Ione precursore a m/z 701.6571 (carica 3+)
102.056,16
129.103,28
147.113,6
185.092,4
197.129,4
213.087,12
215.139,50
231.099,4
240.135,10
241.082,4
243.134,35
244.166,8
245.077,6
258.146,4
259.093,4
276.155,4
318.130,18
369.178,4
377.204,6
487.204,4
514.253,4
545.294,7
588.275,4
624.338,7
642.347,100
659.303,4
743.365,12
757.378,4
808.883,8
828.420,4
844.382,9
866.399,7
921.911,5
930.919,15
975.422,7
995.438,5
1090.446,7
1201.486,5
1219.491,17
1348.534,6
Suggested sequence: LEEDMGQSEQKADPPATEK (confidence 0.99)
Modified residues: none | Mass error: +1.0 ppm | Protein: GrpE protein homolog 1, mitochondrial (GRPEL1, Q9HAV7) | Protein positions: 40-58 | Observed mass: 2101.949 Da | Order taken from the database: G6-A12, P15-A16
Annotation: 102.06 = imm(E); 129.10 = y1-H2O; 147.11 = y1; 185.09 = int DP-CO; 213.09 = int DP; 215.14 = a2; 231.10 = int TE; 241.08 = int EE-H2O; 243.13 = b2; 245.08 = int ED; 258.15 = y2-H2O; 259.09 = int EE; 276.16 = y2; 377.20 = y3; 487.20 = b4; 545.29 = y5; 624.34 = y6-H2O; 642.35 = y6; 743.37 = y14++; 757.38 = y7; 808.88 = y15++; 866.40 = y16++; 921.91 = y17-H2O++; 930.92 = y17++; 995.44 = y18++

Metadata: Taxonomy: Homo sapiens. Sample conditions: material: bladder tissue; method: LC-MS/MS, Q Exactive HF. Fragmentation type: HCD.